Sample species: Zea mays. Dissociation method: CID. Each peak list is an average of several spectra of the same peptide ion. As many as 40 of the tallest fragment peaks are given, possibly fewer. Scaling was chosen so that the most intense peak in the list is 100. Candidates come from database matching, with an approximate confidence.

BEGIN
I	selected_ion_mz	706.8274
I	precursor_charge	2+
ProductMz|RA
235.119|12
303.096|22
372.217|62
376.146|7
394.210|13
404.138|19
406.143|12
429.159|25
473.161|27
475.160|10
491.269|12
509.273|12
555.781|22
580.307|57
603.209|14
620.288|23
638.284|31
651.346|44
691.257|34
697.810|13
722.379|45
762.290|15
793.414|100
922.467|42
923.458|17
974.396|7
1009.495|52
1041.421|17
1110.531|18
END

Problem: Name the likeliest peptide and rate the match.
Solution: [Acetyl]-METSEAAAAHPQK
Match probability: 0.99

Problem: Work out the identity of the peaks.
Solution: 372.217 [y3], 509.273 [y4], 580.307 [y5], 651.346 [y6], 722.379 [y7], 793.414 [y8], 922.467 [y9], 1009.495 [y10], 1110.531 [y11], 555.781 [y11^2+], 620.288 [y12^2+], 303.096 [b2], 404.138 [b3], 691.257 [b6], 762.290 [b7], 1041.421 [b10], 491.269 [y4-H2O], 473.161 [b4-H2O], 376.146 [a3], 697.810 [parent-H2O^2+], 235.119 [int HP], 923.458 [y9 M+1]